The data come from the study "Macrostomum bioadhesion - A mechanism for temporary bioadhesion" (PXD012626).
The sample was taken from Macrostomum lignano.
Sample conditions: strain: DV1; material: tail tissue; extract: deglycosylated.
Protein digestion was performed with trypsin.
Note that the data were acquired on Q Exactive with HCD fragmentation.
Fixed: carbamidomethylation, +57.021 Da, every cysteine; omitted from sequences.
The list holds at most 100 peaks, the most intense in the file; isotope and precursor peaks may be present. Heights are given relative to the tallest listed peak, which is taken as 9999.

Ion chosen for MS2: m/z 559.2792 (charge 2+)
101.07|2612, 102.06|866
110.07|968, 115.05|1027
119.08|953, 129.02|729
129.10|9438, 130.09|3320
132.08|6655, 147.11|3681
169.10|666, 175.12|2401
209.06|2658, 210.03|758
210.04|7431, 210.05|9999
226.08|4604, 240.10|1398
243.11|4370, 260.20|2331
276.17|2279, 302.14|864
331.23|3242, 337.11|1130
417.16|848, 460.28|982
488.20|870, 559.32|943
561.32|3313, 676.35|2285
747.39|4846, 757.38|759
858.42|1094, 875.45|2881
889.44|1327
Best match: NQQADTEALK - very high, 99%
Molecular formula: C45H76N14O19
Monoisotopic mass: 1116.5411 Da
Cleavages seen: 8 of 9
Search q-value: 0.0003
Residues whose order the peaks leave open: N1-Q2
Peaks accounted for: {"101.07": "immonium Q", "102.06": "immonium E", "129.10": "y1-H2O", "130.09": "y1-NH3", "147.11": "y1", "226.08": "b2-NH3", "243.11": "b2", "260.20": "y2", "302.14": "int TEA", "331.23": "y3", "417.16": "int ADTE", "460.28": "y4", "561.32": "y5", "676.35": "y6", "747.39": "y7", "858.42": "y8-NH3", "875.45": "y8"}